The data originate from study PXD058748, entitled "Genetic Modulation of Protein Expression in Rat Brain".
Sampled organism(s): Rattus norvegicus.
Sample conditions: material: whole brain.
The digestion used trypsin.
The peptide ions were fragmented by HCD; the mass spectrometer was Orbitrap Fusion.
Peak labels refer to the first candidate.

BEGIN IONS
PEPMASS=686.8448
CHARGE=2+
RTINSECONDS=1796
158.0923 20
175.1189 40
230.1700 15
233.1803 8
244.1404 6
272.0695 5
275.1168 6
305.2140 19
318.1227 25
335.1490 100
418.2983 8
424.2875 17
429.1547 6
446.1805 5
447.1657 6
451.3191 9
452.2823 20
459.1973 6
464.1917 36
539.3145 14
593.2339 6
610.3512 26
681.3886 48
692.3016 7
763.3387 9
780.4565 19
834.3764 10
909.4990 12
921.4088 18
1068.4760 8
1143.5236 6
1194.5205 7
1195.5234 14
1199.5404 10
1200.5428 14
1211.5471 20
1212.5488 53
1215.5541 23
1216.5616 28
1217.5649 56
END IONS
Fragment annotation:
175.1189 → y1
335.1490 → y2
464.1917 → y3
593.2339 → y4
692.3016 → y5
763.3387 → y6
834.3764 → y7
921.4088 → y8
452.2823 → b1
539.3145 → b2
610.3512 → b3
681.3886 → b4
780.4565 → b5
909.4990 → b6
158.0923 → y1-NH3
318.1227 → y2-NH3
446.1805 → y3-H2O
447.1657 → y3-NH3
424.2875 → a1
305.2140 → tag ion
Rank 1: [TMTpro]-FSAAVEEC[Carbamidomethyl]R
Assignment confidence: 99%
Alternatives: none found
Formula: C52[13C]7H94N14[15N]2O19S
Calculated mass: 1371.6777 Da
Mass error: -2.0 ppm
Matched intensity: 60%
Backbone bonds with an ion: 8 of 8
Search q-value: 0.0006
Residues the ladder does not order: none